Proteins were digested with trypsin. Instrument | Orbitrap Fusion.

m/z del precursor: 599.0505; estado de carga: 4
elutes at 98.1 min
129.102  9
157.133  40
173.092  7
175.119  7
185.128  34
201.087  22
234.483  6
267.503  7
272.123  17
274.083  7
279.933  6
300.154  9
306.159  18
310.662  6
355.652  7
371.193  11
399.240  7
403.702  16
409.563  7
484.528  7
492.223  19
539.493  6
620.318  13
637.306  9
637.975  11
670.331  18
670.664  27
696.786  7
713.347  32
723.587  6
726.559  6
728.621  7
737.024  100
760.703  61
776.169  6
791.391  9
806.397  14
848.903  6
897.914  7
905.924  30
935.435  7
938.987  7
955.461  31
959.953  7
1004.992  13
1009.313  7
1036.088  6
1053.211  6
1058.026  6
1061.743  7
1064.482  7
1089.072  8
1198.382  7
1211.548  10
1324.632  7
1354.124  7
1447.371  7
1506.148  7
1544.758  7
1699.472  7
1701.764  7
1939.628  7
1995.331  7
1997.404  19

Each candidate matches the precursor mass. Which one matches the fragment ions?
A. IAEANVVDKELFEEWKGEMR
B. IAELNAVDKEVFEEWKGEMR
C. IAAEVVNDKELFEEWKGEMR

C

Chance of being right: 99%
Ions assigned: 157.133 [a2+], 173.092 [int AE-CO], 175.119 [y1+], 185.128 [b2+], 201.087 [int AE], 272.123 [int AAE], 300.154 [int AEV], 306.159 [y2+], 310.662 [y5++], 371.193 [int AAEV], 403.702 [y6++], 492.223 [y4+], 620.318 [y5+], 637.306 [y15+++], 670.331 [y16+++], 670.664 [y16+++ M+1], 713.347 [y17+++], 737.024 [y18+++], 760.703 [y19+++], 791.391 [y12++], 806.397 [y6+], 848.903 [y13++], 905.924 [y14++], 935.435 [y7+], 955.461 [y15++], 1004.992 [y16++], 1064.482 [y8+], 1211.548 [y9+], 1324.632 [y10+]